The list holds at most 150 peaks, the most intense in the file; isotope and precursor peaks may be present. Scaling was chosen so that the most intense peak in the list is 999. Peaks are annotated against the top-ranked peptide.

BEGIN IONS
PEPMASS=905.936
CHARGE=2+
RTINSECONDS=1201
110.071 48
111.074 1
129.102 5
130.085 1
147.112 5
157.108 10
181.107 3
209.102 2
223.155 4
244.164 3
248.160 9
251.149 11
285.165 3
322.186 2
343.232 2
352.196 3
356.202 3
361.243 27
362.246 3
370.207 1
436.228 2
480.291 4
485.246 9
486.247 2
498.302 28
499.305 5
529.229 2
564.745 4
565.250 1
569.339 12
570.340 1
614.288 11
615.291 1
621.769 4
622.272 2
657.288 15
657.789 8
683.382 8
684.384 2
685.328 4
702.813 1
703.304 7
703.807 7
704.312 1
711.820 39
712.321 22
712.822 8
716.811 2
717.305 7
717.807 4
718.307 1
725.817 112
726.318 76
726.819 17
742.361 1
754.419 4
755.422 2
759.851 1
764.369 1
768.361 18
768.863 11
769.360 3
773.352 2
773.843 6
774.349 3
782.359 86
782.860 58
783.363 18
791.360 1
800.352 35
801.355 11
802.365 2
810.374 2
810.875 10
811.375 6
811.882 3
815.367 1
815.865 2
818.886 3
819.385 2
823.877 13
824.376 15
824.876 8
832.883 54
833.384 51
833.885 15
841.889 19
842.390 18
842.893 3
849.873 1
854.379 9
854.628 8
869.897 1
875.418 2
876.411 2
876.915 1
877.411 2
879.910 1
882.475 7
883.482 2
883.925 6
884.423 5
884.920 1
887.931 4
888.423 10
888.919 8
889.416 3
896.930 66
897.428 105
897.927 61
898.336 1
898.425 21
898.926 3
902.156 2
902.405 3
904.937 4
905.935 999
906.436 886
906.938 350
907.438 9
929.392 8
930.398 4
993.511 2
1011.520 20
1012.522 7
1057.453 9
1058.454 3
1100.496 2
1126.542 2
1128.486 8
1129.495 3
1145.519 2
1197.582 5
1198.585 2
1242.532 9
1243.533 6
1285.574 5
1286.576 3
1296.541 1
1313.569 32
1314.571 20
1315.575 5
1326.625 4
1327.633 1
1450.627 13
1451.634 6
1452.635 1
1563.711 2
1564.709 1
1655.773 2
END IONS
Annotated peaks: {"147.112": "y1 +K", "248.160": "y2 +T", "361.243": "y3 +L", "498.302": "y4 +H", "569.339": "y5 +A", "683.382": "y6 +N", "754.419": "y7 +A", "882.475": "y8 +Q", "1011.520": "y9 +E", "1126.542": "y10 +D", "1197.582": "y11 +A", "1326.625": "y12 +E", "285.165": "b2 +RQ", "356.202": "b3 +A", "485.246": "b4 +E", "614.288": "b5 +E", "685.328": "b6 +A", "800.352": "b7 +D", "929.392": "b8 +E", "1057.453": "b9 +Q", "529.229": "b9++", "1128.486": "b10 +A", "564.745": "b10++", "1242.532": "b11 +N", "621.769": "b11++", "1313.569": "b12 +A", "657.288": "b12++", "1450.627": "b13 +H", "725.817": "b13++", "1563.711": "b14 +L", "782.359": "b14++", "832.883": "b15++ +T", "129.102": "y1-H2O", "130.085": "y1-NH3", "343.232": "y3-H2O", "480.291": "y4-H2O", "993.511": "y9-H2O", "818.886": "y15-H2O++", "1296.541": "b12-NH3", "716.811": "b13-H2O++", "717.305": "b13-NH3++", "773.352": "b14-H2O++", "773.843": "b14-NH3++", "823.877": "b15-H2O++", "824.376": "b15-NH3++", "1100.496": "a10", "1285.574": "a12", "896.930": "parent-H2O++", "897.428": "parent-NH3++", "905.935": "parent++", "181.107": "internal AH-CO", "209.102": "internal AH", "223.155": "internal HL-CO", "251.149": "internal HL", "322.186": "internal AHL", "352.196": "internal HLT", "436.228": "internal NAHL", "110.071": "immonium H", "111.074": "immonium H isotope", "362.246": "y3 isotope", "486.247": "b4 isotope", "499.305": "y4 isotope", "565.250": "b10++ isotope", "570.340": "y5 isotope", "615.291": "b5 isotope", "622.272": "b11++ isotope", "657.789": "b12++ isotope", "684.384": "y6 isotope", "717.807": "b13-NH3++ isotope", "718.307": "b13-NH3++ 2nd isotope", "726.318": "b13++ isotope", "726.819": "b13++ 2nd isotope", "755.422": "y7 isotope", "774.349": "b14-NH3++ isotope", "782.860": "b14++ isotope", "783.363": "b14++ 2nd isotope", "801.355": "b7 isotope", "802.365": "b7 2nd isotope", "819.385": "y15-H2O++ isotope", "824.876": "b15-NH3++ isotope", "833.384": "b15++ isotope", "833.885": "b15++ 2nd isotope", "883.482": "y8 isotope", "897.927": "parent-NH3++ isotope", "898.425": "parent-NH3++ 2nd isotope", "898.926": "parent-NH3++ 3rd isotope", "906.436": "parent++ isotope", "906.938": "parent++ 2nd isotope", "907.438": "parent++ 3rd isotope", "930.398": "b8 isotope", "1012.522": "y9 isotope", "1058.454": "b9 isotope", "1129.495": "b10 isotope", "1198.585": "y11 isotope", "1243.533": "b11 isotope", "1286.576": "a12 isotope", "1314.571": "b12 isotope", "1315.575": "b12 2nd isotope", "1327.633": "y12 isotope", "1451.634": "b13 isotope", "1452.635": "b13 2nd isotope", "1564.709": "b14 isotope"}
Hits:
- RQAEEADEQANAHLTK, confident
Order taken from the database: R1-Q2

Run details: Species of origin: Homo sapiens. The protein sample was treated with trypsin for digestion. Tandem mass spectra were obtained by HCD.